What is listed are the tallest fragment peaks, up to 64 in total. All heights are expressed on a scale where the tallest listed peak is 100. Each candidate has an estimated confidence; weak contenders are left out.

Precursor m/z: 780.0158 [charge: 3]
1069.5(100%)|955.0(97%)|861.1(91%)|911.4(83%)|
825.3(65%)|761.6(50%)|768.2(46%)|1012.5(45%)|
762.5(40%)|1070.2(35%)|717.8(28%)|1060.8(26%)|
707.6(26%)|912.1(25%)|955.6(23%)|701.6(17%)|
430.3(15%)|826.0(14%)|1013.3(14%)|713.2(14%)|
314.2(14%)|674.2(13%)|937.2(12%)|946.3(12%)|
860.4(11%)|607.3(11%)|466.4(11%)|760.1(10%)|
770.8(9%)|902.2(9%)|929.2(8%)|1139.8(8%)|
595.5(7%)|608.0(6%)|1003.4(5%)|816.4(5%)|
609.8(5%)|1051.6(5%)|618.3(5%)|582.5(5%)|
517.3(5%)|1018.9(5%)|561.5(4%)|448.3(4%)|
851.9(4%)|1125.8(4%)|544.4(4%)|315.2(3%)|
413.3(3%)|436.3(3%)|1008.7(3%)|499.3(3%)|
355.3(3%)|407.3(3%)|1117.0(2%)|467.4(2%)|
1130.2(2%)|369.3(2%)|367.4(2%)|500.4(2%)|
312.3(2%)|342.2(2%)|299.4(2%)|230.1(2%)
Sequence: AENDSTASQSEMSEPK(+8)PQEEK(+8)
Match confidence: almost certain, 99%
Other possibilities: none
Modified residues: a heavy SILAC label on K16 and a heavy SILAC label on K21; Formula: C80[13C]12H148N22[15N]4O42S; Matched intensity: 51%; Bonds covered: 12 of 20; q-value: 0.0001; Protein match: Uncharacterized protein SAV0385 (SAV0385, P60854); Location: 288-308; Residues whose order the peaks leave open: A1-E2, S8-Q9, S13-E14, P15-Q18, E19-K21
Fragment matches: 413.3 [y3] | 430.3 [b4] | 436.3 [y7²⁺] | 499.3 [b5-H2O] | 517.3 [b5] | 544.4 [y9²⁺] | 609.8 [y10²⁺] | 618.3 [b6] | 674.2 [y11²⁺] | 717.8 [y12²⁺] | 825.3 [y14²⁺] | 861.1 [y15²⁺] | 911.4 [y16²⁺] | 955.0 [y17²⁺] | 1012.5 [y18²⁺] | 1069.5 [y19²⁺]

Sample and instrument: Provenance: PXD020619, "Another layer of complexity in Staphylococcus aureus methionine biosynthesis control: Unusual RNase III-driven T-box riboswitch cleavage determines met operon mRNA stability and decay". The specimen is from Staphylococcus aureus subsp. aureus str. Newman. Enzymatic digestion was performed using trypsin. Low-resolution MS/MS; allow 0.5 m/z on fragment masses.